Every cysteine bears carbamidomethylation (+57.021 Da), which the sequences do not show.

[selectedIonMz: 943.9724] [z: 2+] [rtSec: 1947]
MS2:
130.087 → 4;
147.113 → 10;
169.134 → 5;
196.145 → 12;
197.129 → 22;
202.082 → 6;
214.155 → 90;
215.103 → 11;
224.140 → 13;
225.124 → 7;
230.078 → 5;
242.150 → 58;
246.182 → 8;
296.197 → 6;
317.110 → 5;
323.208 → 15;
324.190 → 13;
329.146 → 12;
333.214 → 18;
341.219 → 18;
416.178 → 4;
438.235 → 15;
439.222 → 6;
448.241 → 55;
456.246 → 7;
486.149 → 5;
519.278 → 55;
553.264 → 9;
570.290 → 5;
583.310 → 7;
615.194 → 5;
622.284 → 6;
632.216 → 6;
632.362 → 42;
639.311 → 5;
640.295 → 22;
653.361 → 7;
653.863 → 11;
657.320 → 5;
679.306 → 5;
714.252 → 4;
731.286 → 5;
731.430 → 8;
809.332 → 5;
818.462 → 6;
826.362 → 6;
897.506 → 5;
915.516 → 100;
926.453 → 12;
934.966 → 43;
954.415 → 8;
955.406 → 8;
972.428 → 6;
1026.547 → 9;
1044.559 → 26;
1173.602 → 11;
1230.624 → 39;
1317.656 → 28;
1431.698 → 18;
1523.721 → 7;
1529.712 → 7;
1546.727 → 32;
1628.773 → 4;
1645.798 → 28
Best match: QIVDNSGEEPSVIAN[+0.9840]SVK [almost certain, 99%]
Mods: deamidation on N15
Elemental formula: C79H131N21O32
Monoisotopic mass: 1885.9269 Da
Bond coverage: 16 of 17
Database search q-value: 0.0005
Organism: Photorhabdus laumondii
Stretches of unproven order: Q1-I2
Peak annotations: y1-NH3 (130.087); y1 (147.113); int NS (202.082); a2 (214.155); int VD (215.103); b2-H2O (224.140); b2-NH3 (225.124); int DN (230.078); b2 (242.150); y2 (246.182); int DNS (317.110); b3-H2O (323.208); b3-NH3 (324.190); int VDN (329.146); y3 (333.214); b3 (341.219); int VDNS (416.178); b4-H2O (438.235); b4-NH3 (439.222); y4 (448.241); b4 (456.246); y5 (519.278); b5-NH3 (553.264); b5 (570.290); int PSVIAN[+0.9840] (583.310); y6 (632.362); b6-H2O (639.311); b6-NH3 (640.295); b6 (657.320); y7 (731.430); y8 (818.462); b8-NH3 (826.362); y9-H2O (897.506); y9 (915.516); prec-H2O++ (934.966); b9-H2O (954.415); b9-NH3 (955.406); b9 (972.428); y10-H2O (1026.547); y10 (1044.559); y11 (1173.602); y12 (1230.624); y13 (1317.656); y14 (1431.698); y15-NH3 (1529.712); y15 (1546.727); y16-NH3 (1628.773); y16 (1645.798)

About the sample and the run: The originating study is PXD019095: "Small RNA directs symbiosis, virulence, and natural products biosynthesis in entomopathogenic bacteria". Sample source (organism): Photorhabdus laumondii. Digestion was done with trypsin. The peptides were measured on Q Exactive.